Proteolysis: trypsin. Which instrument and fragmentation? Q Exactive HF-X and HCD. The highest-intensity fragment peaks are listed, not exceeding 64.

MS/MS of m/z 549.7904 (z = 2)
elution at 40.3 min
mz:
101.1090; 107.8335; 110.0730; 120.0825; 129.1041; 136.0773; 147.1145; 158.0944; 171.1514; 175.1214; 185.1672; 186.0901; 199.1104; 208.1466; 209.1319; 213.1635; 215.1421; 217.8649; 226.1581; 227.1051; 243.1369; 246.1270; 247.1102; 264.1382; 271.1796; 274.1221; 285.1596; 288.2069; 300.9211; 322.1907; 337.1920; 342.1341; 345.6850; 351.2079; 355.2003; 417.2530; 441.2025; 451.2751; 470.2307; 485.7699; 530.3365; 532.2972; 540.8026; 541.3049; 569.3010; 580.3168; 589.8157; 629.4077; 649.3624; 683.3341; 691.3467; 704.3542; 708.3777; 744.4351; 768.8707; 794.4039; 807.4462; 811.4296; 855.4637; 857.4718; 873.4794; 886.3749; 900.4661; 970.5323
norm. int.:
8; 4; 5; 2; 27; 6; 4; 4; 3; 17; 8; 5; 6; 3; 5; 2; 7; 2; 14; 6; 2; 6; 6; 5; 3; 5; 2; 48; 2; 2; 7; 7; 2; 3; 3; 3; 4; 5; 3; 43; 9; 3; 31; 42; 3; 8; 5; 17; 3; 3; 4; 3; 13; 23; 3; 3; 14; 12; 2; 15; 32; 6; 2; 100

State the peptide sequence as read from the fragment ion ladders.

Precursor neutral mass is 1097.566 Da (m/z 549.7904, charge state 2+).

y-ion ladder, read starting at the C-terminus, from H2O plus a proton (19.018):
y1 175.1214: +156.1036 = R
y2 288.2069: +113.0855 = L/I
y3 451.2751: +163.0682 = Y
y4 580.3168: +129.0417 = E
y5 708.3777: +128.0609 = Q
y6 807.4462: +99.0685 = V
Between the last y ion and the whole peptide (MH+): 291.13 = tentatively Q + Y, order unknown

What the steps support is {291.13}VQEYLR; they leave the rest open. L = Leu or Ile.

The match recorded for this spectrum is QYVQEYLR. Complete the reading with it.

291.13 = QY (calculated 291.122)
The whole peptide comes to 1097.551 Da, against 1097.566 measured.

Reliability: secure
Matched peaks:
immonium Y 136.0773
y1-NH3 158.0944
y1 175.1214
a2 264.1382
y2-NH3 271.1796
b2-H2O 274.1221
y2 288.2069
y5-H2O++ 345.6850
y3 451.2751
y4 580.3168
y5-NH3 691.3467
y5 708.3777
y6 807.4462
Probable co-eluting peptide: KPEDVLEIR, charge 2, m/z 549.82; its peaks: b2 226.1581, b3 355.2003, y3 417.2530, b4 470.2307, y4 530.3365, b5 569.3010, y5 629.4077, y6 744.4351, b7 811.4296, y7 873.4794, y8 970.5323